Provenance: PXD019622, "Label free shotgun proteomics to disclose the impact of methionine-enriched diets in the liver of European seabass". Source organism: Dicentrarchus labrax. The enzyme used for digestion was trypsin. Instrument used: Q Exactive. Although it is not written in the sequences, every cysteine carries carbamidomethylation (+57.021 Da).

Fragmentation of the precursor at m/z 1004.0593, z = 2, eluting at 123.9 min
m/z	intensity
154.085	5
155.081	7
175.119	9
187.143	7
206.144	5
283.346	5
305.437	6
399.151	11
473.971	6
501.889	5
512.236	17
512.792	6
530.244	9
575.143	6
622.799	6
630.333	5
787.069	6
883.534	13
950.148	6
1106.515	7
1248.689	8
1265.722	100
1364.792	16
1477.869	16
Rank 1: EGETIIVPGVEGPIVTQIR (prob. 0.90)
Formula: C89H151N23O29
Theoretical neutral mass: 2006.1048 Da
Matched intensity: 72%
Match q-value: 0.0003
Source protein: Eukaryotic translation initiation factor 5B (eif5b, A0A8C4DPE4)
Species: Dicentrarchus labrax
Neutral mass: 2006.104 Da
Residues whose order the peaks leave open: E1-I5, P8-E11, G12-I18
Matched peaks: 155.081 is int. PG, 175.119 is y1, 399.151 is b4-H2O, 512.236 is b5-H2O, 530.244 is b5, 883.534 is y8, 1248.689 is y12-NH3, 1265.722 is y12, 1364.792 is y13, 1477.869 is y14